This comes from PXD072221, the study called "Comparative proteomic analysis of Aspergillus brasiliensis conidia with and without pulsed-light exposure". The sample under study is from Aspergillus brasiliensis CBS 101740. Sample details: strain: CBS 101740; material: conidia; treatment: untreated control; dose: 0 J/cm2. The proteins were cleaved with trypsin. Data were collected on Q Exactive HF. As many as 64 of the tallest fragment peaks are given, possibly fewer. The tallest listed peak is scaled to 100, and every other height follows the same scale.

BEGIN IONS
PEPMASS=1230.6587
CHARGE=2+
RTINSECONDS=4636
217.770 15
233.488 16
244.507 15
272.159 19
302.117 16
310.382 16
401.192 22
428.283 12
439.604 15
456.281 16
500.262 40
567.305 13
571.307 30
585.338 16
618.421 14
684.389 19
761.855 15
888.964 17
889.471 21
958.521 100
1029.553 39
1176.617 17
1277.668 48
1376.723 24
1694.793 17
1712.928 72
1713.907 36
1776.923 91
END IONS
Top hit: VETGIIAPGM[Oxidation]VVTFAPANVTTEVK
Confidence: 90%
Mods: oxidation on M10
Chemical formula: C110H182N26O35S
Error: +1.9 ppm
Matched intensity: 57%
Bond coverage: 7 of 23
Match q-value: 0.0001
From protein: Elongation factor 1-alpha (ASPBRDRAFT_180763, A0A1L9UG37)
Residues: 266-289
Protein's organism: Aspergillus brasiliensis
Neutral mass: 2459.303 Da
Ions assigned: 958.521 -> y9, 1776.923 -> y17, 1277.668 -> y12, 500.262 -> b5, 1029.553 -> y10, 1376.723 -> y13, 889.471 -> y17++ M+1, 684.389 -> b7, 272.159 -> internal-TGI, 1176.617 -> y11, 888.964 -> y17++, 302.117 -> internal-PGM[Oxidation]